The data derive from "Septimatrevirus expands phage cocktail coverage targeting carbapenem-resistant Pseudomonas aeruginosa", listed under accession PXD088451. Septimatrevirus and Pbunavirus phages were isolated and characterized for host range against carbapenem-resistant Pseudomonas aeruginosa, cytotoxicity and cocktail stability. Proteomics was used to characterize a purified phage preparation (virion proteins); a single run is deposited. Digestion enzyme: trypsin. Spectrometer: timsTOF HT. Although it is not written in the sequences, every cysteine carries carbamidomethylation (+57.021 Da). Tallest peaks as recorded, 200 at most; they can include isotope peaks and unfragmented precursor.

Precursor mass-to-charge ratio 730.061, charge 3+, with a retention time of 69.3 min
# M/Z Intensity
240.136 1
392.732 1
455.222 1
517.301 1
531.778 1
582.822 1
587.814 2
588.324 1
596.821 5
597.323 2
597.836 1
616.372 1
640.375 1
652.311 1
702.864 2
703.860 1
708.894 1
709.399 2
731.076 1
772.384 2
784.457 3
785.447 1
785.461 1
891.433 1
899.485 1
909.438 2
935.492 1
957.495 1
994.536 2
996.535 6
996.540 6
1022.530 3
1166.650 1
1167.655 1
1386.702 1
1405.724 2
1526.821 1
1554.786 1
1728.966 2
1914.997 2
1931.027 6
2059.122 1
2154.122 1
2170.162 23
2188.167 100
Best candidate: EKSDALQHIGLPDPAVLEQK
Reliability: 99%
Modifications: none; Theoretical neutral mass: 2187.1535 Da; Intensity explained: 78%; Residues the ladder does not order: S3-D4, A5-Q7, G10-L11, P14-A15, L17-E18, Q19-K20
Annotation: 240.136 [b2-H2O]; 392.732 [y7 2+]; 455.222 [b8 2+]; 517.301 [y4]; 587.814 [b11-H2O 2+]; 596.821 [b11 2+]; 597.323 [b11 2+ 13C]; 616.372 [y5]; 640.375 [y12 2+]; 702.864 [b13 2+]; 708.894 [y13 2+]; 772.384 [b7]; 784.457 [y7]; 785.461 [y7 13C]; 891.433 [b8-H2O]; 899.485 [y8]; 909.438 [b8]; 957.495 [b18 2+]; 994.536 [a9]; 996.535 [y9]; 1022.530 [b9]; 1166.650 [y11]; 1167.655 [y11 13C]; 1386.702 [b13-H2O]; 1526.821 [y14-H2O]; 1554.786 [b15-H2O]; 1728.966 [y16]; 1931.027 [y18]; 2059.122 [y19]; 2188.167 [precursor]